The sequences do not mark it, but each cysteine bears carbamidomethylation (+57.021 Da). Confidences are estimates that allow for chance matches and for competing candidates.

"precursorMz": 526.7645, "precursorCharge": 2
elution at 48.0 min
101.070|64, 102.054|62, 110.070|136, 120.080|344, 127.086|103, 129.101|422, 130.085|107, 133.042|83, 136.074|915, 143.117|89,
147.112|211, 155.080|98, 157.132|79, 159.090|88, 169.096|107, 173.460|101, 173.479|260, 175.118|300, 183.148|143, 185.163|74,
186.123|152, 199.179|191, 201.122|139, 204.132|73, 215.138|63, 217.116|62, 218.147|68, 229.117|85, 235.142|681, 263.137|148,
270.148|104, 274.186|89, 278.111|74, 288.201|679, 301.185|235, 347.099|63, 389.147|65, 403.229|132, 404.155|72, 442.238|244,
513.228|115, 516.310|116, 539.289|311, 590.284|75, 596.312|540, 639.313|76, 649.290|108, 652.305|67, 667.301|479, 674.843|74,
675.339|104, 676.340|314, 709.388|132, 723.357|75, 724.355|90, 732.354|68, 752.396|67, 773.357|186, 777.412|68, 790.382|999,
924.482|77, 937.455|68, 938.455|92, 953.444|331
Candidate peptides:
#1 VYNCLDIR	99%
Formula: C45H73N13O14S; Share of listed intensity explained: 44%; Bonds covered: 7 of 7; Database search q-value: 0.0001; Observed mass: 1051.514 Da
Labelled peaks: y6 at 790.382, Y immonium at 136.074, a2 at 235.142, y2 at 288.201, y7 at 953.444, y5 at 676.340, y1 at 175.118, y6-NH3 at 773.357, b2 at 263.137, internal LD-CO at 201.122, y3 at 403.229, y4 at 516.310, internal LD at 229.117, C(cam) immonium at 133.042, internal YN at 278.111, internal CLD at 389.147

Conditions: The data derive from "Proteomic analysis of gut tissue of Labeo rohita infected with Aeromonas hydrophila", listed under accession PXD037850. Sample source (organism): Labeo rohita. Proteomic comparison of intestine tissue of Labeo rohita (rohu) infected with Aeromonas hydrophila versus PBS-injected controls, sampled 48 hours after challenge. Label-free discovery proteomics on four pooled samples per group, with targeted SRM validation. Digestion enzyme: trypsin. Fragmentation: HCD; instrument: Orbitrap Fusion.